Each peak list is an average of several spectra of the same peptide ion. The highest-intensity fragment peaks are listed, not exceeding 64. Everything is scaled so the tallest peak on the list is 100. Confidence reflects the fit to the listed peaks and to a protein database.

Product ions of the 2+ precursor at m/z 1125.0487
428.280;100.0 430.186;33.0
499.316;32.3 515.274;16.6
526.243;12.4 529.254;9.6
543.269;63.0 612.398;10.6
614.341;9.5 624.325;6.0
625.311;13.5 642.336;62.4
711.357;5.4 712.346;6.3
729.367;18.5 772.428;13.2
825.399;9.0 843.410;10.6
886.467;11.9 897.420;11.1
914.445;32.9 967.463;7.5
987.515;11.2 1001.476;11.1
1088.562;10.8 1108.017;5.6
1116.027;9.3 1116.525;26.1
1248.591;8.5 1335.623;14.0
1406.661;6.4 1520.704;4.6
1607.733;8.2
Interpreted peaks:
* 428.280 = y4
* 430.186 = b4
* 499.316 = y5
* 515.274 = a5
* 526.243 = b5-NH3
* 543.269 = b5
* 612.398 = y6
* 614.341 = a6
* 624.325 = b6-H2O
* 625.311 = b6-NH3
* 642.336 = b6
* 711.357 = b7-H2O
* 712.346 = b7-NH3
* 729.367 = b7
* 772.428 = y7
* 825.399 = b8-H2O
* 843.410 = b8
* 886.467 = y8
* 897.420 = b9-NH3
* 914.445 = b9
* 967.463 = y18++
* 987.515 = y9
* 1001.476 = b10
* 1088.562 = y10
* 1116.027 = parent-H2O++
* 1116.525 = parent-NH3++
* 1248.591 = y11
* 1335.623 = y12
* 1406.661 = y13
* 1520.704 = y14
* 1607.733 = y15
Call: SDINIVSNASC(cam)TTNC(cam)LAPLAK [almost certain]
Chemical formula: C92H157N27O34S2; Bond coverage: 15 of 20; Protein: Glyceraldehyde-3-phosphate dehydrogenase 3, cytosolic (GAPC3, Q43247)

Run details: The sample was prepared from Zea mays. Fragmented using CID.